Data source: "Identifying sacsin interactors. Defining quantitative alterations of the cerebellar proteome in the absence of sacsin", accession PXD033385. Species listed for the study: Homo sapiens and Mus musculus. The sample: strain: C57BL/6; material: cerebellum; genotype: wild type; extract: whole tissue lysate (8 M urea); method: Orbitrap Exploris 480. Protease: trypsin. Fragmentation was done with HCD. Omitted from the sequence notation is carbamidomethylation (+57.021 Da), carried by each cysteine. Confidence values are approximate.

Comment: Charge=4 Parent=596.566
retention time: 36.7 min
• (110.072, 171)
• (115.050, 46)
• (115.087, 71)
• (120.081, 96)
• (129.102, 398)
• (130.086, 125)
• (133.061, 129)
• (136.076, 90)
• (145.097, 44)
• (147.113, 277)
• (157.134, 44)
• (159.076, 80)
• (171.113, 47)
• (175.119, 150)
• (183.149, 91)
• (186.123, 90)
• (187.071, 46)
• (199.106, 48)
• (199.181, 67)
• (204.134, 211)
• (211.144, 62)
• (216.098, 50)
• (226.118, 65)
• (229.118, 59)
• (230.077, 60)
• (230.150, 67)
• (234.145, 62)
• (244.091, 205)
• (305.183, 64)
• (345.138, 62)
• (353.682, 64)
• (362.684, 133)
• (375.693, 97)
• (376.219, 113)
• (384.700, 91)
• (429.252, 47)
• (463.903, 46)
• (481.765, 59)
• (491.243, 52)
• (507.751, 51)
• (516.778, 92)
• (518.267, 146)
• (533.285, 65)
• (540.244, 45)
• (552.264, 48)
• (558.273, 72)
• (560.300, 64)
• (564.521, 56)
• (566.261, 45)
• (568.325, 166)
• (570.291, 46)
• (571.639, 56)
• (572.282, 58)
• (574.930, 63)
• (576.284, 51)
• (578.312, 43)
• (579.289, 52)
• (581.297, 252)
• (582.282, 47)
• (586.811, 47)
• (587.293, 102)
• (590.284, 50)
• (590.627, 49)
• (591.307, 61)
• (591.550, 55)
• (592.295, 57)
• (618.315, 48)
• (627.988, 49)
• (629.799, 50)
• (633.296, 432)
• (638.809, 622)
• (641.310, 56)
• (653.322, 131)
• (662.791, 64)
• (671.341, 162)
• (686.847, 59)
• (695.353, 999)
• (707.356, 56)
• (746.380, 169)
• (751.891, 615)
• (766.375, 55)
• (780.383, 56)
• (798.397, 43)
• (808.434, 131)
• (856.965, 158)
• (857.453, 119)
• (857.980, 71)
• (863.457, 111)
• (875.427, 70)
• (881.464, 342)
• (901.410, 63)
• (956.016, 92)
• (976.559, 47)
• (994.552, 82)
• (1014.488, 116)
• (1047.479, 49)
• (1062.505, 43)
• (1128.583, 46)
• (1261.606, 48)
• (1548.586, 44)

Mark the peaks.
129.102 -> y1-H2O | 130.086 -> y1-NH3 | 147.113 -> y1 | 159.076 -> internal-TG | 171.113 -> internal-PT-CO | 183.149 -> internal-PL-CO | 186.123 -> y2-H2O | 187.071 -> internal-DA | 199.106 -> internal-PT | 204.134 -> y2 | 211.144 -> internal-PL | 216.098 -> a2 | 229.118 -> internal-LD | 230.150 -> internal-TK | 244.091 -> b2 | 305.183 -> y3 | 345.138 -> b3 | 375.693 -> b7-H2O(2+) | 376.219 -> y4 | 384.700 -> b7(2+) | 463.903 -> y13(3+) | 491.243 -> y5 | 516.778 -> y10(2+) | 570.291 -> b5 | 571.639 -> y16(3+) | 572.282 -> y11-H2O(2+) | 581.297 -> y11(2+) | 629.799 -> y12-H2O(2+) | 638.809 -> y12(2+) | 653.322 -> b6-H2O | 671.341 -> b6 | 686.847 -> y13-NH3(2+) | 695.353 -> y13(2+) | 746.380 -> b21(3+) | 751.891 -> y14(2+) | 808.434 -> y15(2+) | 856.965 -> y16(2+) | 863.457 -> b8-H2O | 881.464 -> b8 | 956.016 -> y18(2+) | 976.559 -> b9-H2O | 994.552 -> b9

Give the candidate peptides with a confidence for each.
1) DQTKPTPLILDEQGRTVDATGK [secure, 99%]